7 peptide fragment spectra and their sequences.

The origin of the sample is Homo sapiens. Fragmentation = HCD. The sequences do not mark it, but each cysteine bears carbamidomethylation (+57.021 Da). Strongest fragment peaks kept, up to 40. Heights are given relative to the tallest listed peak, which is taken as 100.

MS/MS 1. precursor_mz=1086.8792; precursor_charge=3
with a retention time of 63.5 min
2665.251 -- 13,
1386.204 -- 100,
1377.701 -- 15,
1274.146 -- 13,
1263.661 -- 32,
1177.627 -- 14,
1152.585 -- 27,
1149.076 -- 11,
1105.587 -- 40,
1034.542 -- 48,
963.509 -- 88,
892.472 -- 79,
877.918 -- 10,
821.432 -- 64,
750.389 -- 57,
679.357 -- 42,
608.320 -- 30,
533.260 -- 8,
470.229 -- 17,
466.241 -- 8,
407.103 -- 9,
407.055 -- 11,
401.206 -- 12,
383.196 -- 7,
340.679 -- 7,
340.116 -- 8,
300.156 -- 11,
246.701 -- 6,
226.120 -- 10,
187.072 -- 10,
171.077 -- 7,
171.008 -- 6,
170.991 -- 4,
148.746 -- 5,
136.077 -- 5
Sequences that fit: {"GELTSPGAAYAGLHNISPQMSAAAAAAAAAAAYGR": "90%"}
Annotation:
2665.251 -- 13 <?>,
1386.204 -- 100 <y30++>,
1377.701 -- 15 <y30-NH3++>,
1274.146 -- 13 <?>,
1263.661 -- 32 <y15>,
1177.627 -- 14 <?>,
1152.585 -- 27 <?>,
1149.076 -- 11 <?>,
1105.587 -- 40 <y13>,
1034.542 -- 48 <y12>,
963.509 -- 88 <y11>,
892.472 -- 79 <y10>,
877.918 -- 10 <?>,
821.432 -- 64 <y9>,
750.389 -- 57 <y8>,
679.357 -- 42 <y7>,
608.320 -- 30 <y6>,
533.260 -- 8 <?>,
470.229 -- 17 <b5-H2O>,
466.241 -- 8 <y4>,
407.103 -- 9 <?>,
407.055 -- 11 <?>,
401.206 -- 12 <b4>,
383.196 -- 7 <b4-H2O>,
340.679 -- 7 <?>,
340.116 -- 8 <?>,
300.156 -- 11 <b3>,
246.701 -- 6 <?>,
226.120 -- 10 <int(PQ)>,
187.072 -- 10 <b2>,
171.077 -- 7 <?>,
171.008 -- 6 <?>,
170.991 -- 4 <?>,
148.746 -- 5 <?>,
136.077 -- 5 <immonium Y>

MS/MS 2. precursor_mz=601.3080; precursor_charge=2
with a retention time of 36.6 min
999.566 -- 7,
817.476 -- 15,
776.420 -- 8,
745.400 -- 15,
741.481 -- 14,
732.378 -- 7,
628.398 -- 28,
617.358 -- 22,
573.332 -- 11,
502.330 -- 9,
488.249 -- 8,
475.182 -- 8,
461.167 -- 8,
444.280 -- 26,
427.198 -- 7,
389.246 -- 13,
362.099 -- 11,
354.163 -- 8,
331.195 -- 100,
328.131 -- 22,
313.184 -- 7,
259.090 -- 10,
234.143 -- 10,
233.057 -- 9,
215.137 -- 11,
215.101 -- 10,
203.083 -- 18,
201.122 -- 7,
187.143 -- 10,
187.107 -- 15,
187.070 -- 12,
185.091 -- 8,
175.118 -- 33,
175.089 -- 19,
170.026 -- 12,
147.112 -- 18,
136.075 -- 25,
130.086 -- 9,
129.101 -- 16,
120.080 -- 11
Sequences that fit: {"[Acetyl]-CEEIAIIPSK": "99%"}
Annotation:
999.566 -- 7 <y9>,
817.476 -- 15 <?>,
776.420 -- 8 <?>,
745.400 -- 15 <?>,
741.481 -- 14 <y7>,
732.378 -- 7 <?>,
628.398 -- 28 <y6>,
617.358 -- 22 <?>,
573.332 -- 11 <?>,
502.330 -- 9 <?>,
488.249 -- 8 <?>,
475.182 -- 8 <?>,
461.167 -- 8 <?>,
444.280 -- 26 <y4>,
427.198 -- 7 <?>,
389.246 -- 13 <?>,
362.099 -- 11 <?>,
354.163 -- 8 <?>,
331.195 -- 100 <y3>,
328.131 -- 22 <?>,
313.184 -- 7 <y3-H2O>,
259.090 -- 10 <?>,
234.143 -- 10 <y2>,
233.057 -- 9 <?>,
215.137 -- 11 <?>,
215.101 -- 10 <?>,
203.083 -- 18 <?>,
201.122 -- 7 <?>,
187.143 -- 10 <?>,
187.107 -- 15 <?>,
187.070 -- 12 <?>,
185.091 -- 8 <?>,
175.118 -- 33 <?>,
175.089 -- 19 <?>,
170.026 -- 12 <?>,
147.112 -- 18 <y1>,
136.075 -- 25 <?>,
130.086 -- 9 <y1-NH3>,
129.101 -- 16 <y1-H2O>,
120.080 -- 11 <?>

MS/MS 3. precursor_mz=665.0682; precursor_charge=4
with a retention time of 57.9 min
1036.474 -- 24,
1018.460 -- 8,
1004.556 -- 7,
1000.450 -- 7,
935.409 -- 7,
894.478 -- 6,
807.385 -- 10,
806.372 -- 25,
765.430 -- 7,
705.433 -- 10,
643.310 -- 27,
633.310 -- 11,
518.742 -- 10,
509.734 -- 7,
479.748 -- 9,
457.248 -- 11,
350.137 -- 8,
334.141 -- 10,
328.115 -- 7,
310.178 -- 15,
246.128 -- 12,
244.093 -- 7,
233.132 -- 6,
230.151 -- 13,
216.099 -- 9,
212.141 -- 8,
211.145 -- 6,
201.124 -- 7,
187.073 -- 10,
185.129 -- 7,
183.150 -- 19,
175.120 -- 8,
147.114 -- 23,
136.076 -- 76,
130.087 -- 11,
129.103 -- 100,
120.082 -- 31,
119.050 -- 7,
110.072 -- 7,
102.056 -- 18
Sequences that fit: {"[Acetyl]-KPIWTRNPDDITNEEYGEFYK": "90%"}
Annotation:
1036.474 -- 24 <b17++>,
1018.460 -- 8 <?>,
1004.556 -- 7 <?>,
1000.450 -- 7 <?>,
935.409 -- 7 <y7>,
894.478 -- 6 <?>,
807.385 -- 10 <?>,
806.372 -- 25 <y6>,
765.430 -- 7 <?>,
705.433 -- 10 <?>,
643.310 -- 27 <y5>,
633.310 -- 11 <b10++>,
518.742 -- 10 <?>,
509.734 -- 7 <?>,
479.748 -- 9 <?>,
457.248 -- 11 <y3>,
350.137 -- 8 <int(EYG)>,
334.141 -- 10 <int(GEF)>,
328.115 -- 7 <int(PDD)>,
310.178 -- 15 <y2>,
246.128 -- 12 <?>,
244.093 -- 7 <int(NE)>,
233.132 -- 6 <?>,
230.151 -- 13 <?>,
216.099 -- 9 <int(TN)>,
212.141 -- 8 <?>,
211.145 -- 6 <int(PI)>,
201.124 -- 7 <?>,
187.073 -- 10 <int(GE)>,
185.129 -- 7 <?>,
183.150 -- 19 <int(PI-CO)>,
175.120 -- 8 <?>,
147.114 -- 23 <y1>,
136.076 -- 76 <immonium Y>,
130.087 -- 11 <y1-NH3>,
129.103 -- 100 <y1-H2O>,
120.082 -- 31 <immonium F>,
119.050 -- 7 <?>,
110.072 -- 7 <?>,
102.056 -- 18 <immonium E>

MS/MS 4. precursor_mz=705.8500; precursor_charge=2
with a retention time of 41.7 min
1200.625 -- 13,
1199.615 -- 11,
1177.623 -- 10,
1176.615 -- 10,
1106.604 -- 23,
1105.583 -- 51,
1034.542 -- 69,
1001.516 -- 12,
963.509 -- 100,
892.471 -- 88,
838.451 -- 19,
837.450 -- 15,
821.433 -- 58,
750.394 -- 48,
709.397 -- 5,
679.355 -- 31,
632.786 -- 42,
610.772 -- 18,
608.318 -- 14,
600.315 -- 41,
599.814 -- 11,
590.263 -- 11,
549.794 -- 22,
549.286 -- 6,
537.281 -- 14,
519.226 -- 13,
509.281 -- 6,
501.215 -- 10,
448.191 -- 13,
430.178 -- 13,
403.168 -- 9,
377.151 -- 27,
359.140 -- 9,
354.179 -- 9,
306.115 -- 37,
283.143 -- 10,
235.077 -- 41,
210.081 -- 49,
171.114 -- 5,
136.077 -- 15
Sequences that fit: {"M[Oxidation]SAAAAAAAAAAAYGR": "99%"}
Annotation:
1200.625 -- 13 <?>,
1199.615 -- 11 <?>,
1177.623 -- 10 <y14 isotope>,
1176.615 -- 10 <y14>,
1106.604 -- 23 <?>,
1105.583 -- 51 <y13>,
1034.542 -- 69 <y12>,
1001.516 -- 12 <?>,
963.509 -- 100 <y11>,
892.471 -- 88 <y10>,
838.451 -- 19 <?>,
837.450 -- 15 <?>,
821.433 -- 58 <y9>,
750.394 -- 48 <y8>,
709.397 -- 5 <?>,
679.355 -- 31 <y7>,
632.786 -- 42 <?>,
610.772 -- 18 <?>,
608.318 -- 14 <y6>,
600.315 -- 41 <?>,
599.814 -- 11 <?>,
590.263 -- 11 <b7>,
549.794 -- 22 <?>,
549.286 -- 6 <?>,
537.281 -- 14 <y5>,
519.226 -- 13 <b6>,
509.281 -- 6 <?>,
501.215 -- 10 <b6-H2O>,
448.191 -- 13 <b5>,
430.178 -- 13 <b5-H2O>,
403.168 -- 9 <?>,
377.151 -- 27 <b4>,
359.140 -- 9 <b4-H2O>,
354.179 -- 9 <?>,
306.115 -- 37 <b3>,
283.143 -- 10 <?>,
235.077 -- 41 <b2>,
210.081 -- 49 <?>,
171.114 -- 5 <?>,
136.077 -- 15 <immonium Y>

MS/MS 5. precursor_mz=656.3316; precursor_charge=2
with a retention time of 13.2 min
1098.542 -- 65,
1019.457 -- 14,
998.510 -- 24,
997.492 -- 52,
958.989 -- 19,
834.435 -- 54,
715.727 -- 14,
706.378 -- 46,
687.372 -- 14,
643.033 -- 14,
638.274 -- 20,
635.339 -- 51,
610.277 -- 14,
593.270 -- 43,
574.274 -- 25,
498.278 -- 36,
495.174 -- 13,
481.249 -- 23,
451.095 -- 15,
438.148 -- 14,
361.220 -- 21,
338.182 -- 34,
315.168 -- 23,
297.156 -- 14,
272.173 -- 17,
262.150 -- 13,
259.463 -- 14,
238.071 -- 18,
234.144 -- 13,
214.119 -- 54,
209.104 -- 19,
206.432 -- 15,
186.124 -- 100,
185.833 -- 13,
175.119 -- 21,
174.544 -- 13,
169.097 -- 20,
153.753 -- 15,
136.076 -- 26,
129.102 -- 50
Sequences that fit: {"NVTYQAHHVSR": "99%"}
Annotation:
1098.542 -- 65 <y9>,
1019.457 -- 14 <?>,
998.510 -- 24 <?>,
997.492 -- 52 <y8>,
958.989 -- 19 <?>,
834.435 -- 54 <y7>,
715.727 -- 14 <?>,
706.378 -- 46 <y6>,
687.372 -- 14 <?>,
643.033 -- 14 <?>,
638.274 -- 20 <?>,
635.339 -- 51 <y5>,
610.277 -- 14 <?>,
593.270 -- 43 <?>,
574.274 -- 25 <?>,
498.278 -- 36 <y4>,
495.174 -- 13 <?>,
481.249 -- 23 <y4-NH3>,
451.095 -- 15 <?>,
438.148 -- 14 <?>,
361.220 -- 21 <y3>,
338.182 -- 34 <?>,
315.168 -- 23 <b3>,
297.156 -- 14 <b3-H2O>,
272.173 -- 17 <?>,
262.150 -- 13 <y2>,
259.463 -- 14 <?>,
238.071 -- 18 <?>,
234.144 -- 13 <?>,
214.119 -- 54 <b2>,
209.104 -- 19 <int(AH)>,
206.432 -- 15 <?>,
186.124 -- 100 <a2>,
185.833 -- 13 <?>,
175.119 -- 21 <y1>,
174.544 -- 13 <?>,
169.097 -- 20 <?>,
153.753 -- 15 <?>,
136.076 -- 26 <immonium Y>,
129.102 -- 50 <?>

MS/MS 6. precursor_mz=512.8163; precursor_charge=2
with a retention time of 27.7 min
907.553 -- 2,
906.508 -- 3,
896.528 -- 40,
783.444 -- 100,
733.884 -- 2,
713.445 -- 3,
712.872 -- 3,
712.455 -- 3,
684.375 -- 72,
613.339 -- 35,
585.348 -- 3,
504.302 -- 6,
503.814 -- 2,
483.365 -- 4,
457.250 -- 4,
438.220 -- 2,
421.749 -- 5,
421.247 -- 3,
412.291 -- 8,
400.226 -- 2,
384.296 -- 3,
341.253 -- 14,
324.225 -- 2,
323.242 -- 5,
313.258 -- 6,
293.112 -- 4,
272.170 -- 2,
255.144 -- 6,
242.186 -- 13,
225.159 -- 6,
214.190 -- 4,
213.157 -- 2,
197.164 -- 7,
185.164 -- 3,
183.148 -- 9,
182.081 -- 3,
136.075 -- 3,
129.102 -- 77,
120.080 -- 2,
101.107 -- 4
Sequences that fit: {"KLVAVGGQPR": "99%"}
Annotation:
907.553 -- 2 <?>,
906.508 -- 3 <?>,
896.528 -- 40 <y9>,
783.444 -- 100 <y8>,
733.884 -- 2 <?>,
713.445 -- 3 <?>,
712.872 -- 3 <?>,
712.455 -- 3 <?>,
684.375 -- 72 <y7>,
613.339 -- 35 <y6>,
585.348 -- 3 <?>,
504.302 -- 6 <precursor-NH3++>,
503.814 -- 2 <precursor-H2O++>,
483.365 -- 4 <?>,
457.250 -- 4 <y4>,
438.220 -- 2 <?>,
421.749 -- 5 <?>,
421.247 -- 3 <?>,
412.291 -- 8 <b4>,
400.226 -- 2 <y3>,
384.296 -- 3 <a4>,
341.253 -- 14 <b3>,
324.225 -- 2 <b3-NH3>,
323.242 -- 5 <b3-H2O>,
313.258 -- 6 <a3>,
293.112 -- 4 <?>,
272.170 -- 2 <y2>,
255.144 -- 6 <y2-NH3>,
242.186 -- 13 <b2>,
225.159 -- 6 <b2-NH3>,
214.190 -- 4 <a2>,
213.157 -- 2 <int(LV)>,
197.164 -- 7 <?>,
185.164 -- 3 <int(LV-CO)>,
183.148 -- 9 <?>,
182.081 -- 3 <?>,
136.075 -- 3 <?>,
129.102 -- 77 <?>,
120.080 -- 2 <?>,
101.107 -- 4 <a1>

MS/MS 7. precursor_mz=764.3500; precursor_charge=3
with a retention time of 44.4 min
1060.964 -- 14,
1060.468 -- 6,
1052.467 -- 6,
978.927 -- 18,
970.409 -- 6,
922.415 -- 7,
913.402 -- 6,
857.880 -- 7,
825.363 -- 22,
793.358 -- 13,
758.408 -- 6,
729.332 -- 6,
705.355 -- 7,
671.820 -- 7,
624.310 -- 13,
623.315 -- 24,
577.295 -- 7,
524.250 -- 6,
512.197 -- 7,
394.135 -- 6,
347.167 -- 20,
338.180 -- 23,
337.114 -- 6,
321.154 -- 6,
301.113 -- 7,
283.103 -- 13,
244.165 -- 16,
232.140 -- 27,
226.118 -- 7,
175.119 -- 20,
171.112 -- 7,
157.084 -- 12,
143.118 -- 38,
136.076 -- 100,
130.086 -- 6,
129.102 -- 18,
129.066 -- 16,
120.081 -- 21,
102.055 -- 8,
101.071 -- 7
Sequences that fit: {"GIYNQEENVRFDSDVGEYR isolated at M+1": "90%"}
Annotation:
1060.964 -- 14 <y17++ isotope>,
1060.468 -- 6 <y17++>,
1052.467 -- 6 <?>,
978.927 -- 18 <y16++>,
970.409 -- 6 <y16-NH3++>,
922.415 -- 7 <?>,
913.402 -- 6 <y15-NH3++>,
857.880 -- 7 <y14++>,
825.363 -- 22 <y7>,
793.358 -- 13 <y13++>,
758.408 -- 6 <?>,
729.332 -- 6 <?>,
705.355 -- 7 <?>,
671.820 -- 7 <y11++>,
624.310 -- 13 <?>,
623.315 -- 24 <y5>,
577.295 -- 7 <?>,
524.250 -- 6 <y4>,
512.197 -- 7 <?>,
394.135 -- 6 <?>,
347.167 -- 20 <?>,
338.180 -- 23 <y2>,
337.114 -- 6 <?>,
321.154 -- 6 <y2-NH3>,
301.113 -- 7 <?>,
283.103 -- 13 <?>,
244.165 -- 16 <?>,
232.140 -- 27 <?>,
226.118 -- 7 <?>,
175.119 -- 20 <y1>,
171.112 -- 7 <b2>,
157.084 -- 12 <?>,
143.118 -- 38 <a2>,
136.076 -- 100 <immonium Y>,
130.086 -- 6 <?>,
129.102 -- 18 <?>,
129.066 -- 16 <?>,
120.081 -- 21 <immonium F>,
102.055 -- 8 <immonium E>,
101.071 -- 7 <immonium Q>